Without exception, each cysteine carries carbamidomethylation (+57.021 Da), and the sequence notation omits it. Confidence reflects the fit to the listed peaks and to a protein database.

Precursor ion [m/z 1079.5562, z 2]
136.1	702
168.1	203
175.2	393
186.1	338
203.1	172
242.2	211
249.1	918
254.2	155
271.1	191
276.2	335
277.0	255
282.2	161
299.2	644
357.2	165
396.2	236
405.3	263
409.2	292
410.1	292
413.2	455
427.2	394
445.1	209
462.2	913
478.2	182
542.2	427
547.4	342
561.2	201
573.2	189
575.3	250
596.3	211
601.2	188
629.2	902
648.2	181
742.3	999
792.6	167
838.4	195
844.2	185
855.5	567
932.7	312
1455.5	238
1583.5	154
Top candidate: YIQGLQWGTQQILSEHTR - firm
Modified residues: none; Calculated mass: 2157.0967 Da; Mass error: +0.5 ppm; Bonds covered: 11 of 17; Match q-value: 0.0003; Precursor neutral mass: 2157.098 Da
Interpreted peaks: 175.2 = y1; 249.1 = a2; 276.2 = y2; 396.2 = y3-NH3; 405.3 = b3; 413.2 = y3; 445.1 = b4-NH3; 462.2 = b4; 542.2 = y4; 547.4 = y9-H2O²⁺ or a5; 575.3 = b5; 629.2 = y5; 742.3 = y6; 792.6 = y13²⁺; 838.4 = y7-NH3; 855.5 = y7; 1455.5 = y12; 1583.5 = y13

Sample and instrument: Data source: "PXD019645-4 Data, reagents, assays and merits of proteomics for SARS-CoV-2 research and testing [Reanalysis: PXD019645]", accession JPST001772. Protein digestion was performed with trypsin. Instrument = Orbitrap Fusion Lumos. Fragments were measured at unit resolution, so match them within 0.5 m/z.